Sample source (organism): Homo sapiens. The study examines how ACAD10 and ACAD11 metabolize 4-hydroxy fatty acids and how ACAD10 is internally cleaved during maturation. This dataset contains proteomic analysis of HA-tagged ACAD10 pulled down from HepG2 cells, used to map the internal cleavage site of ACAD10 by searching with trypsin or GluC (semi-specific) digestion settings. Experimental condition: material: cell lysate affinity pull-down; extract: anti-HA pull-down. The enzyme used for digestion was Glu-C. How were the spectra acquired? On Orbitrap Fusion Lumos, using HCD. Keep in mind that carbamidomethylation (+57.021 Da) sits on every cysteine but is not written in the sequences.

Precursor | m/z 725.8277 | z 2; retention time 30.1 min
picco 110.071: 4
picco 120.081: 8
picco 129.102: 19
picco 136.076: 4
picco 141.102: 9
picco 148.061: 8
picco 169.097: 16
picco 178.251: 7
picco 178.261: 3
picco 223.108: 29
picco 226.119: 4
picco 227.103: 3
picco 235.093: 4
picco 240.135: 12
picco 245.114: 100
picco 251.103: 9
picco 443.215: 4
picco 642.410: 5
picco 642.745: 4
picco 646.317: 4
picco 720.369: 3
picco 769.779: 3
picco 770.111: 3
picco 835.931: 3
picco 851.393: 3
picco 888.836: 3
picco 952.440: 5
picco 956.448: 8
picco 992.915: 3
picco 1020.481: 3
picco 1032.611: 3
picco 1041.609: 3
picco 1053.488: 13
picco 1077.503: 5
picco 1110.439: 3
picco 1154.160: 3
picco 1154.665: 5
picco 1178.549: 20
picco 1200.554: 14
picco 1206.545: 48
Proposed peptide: SYFTTRTYGEPE - high, 99%
PTMs: none
Calculated monoisotopic mass: 1449.6412 Da
Precursor mass error: -0.3 ppm
Matched intensity: 67%
Cleavages seen: 8 of 11
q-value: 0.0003
Precursor neutral mass: 1449.641 Da
Residues whose order the peaks leave open: S1-Y2, R6-Y8
Fragment matches: [(120.081, "Imm-F"), (136.076, "Imm-Y"), (148.061, "y1"), (223.108, "a2"), (227.103, "y2-18"), (245.114, "y2"), (251.103, "b2"), (851.393, "y7"), (952.440, "y8"), (1020.481, "b8"), (1053.488, "y9"), (1077.503, "b9"), (1178.549, "a10"), (1200.554, "y10"), (1206.545, "b10")]